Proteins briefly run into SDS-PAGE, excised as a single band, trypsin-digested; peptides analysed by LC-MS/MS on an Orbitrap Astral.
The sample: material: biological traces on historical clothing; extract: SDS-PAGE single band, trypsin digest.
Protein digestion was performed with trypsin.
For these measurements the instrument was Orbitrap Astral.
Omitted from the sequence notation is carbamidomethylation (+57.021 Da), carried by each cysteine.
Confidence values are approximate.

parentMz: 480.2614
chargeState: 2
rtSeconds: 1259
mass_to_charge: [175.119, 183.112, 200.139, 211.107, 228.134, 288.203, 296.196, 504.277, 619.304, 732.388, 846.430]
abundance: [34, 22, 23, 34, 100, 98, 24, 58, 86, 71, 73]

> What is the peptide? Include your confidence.
INIDTDLR
Match probability: 0.99

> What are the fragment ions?
y(1) at 175.12, a(2) at 200.14, b(2)-17 at 211.11, b(2) at 228.13, y(2) at 288.20, y(4) at 504.28, y(5) at 619.30, y(6) at 732.39, y(7) at 846.43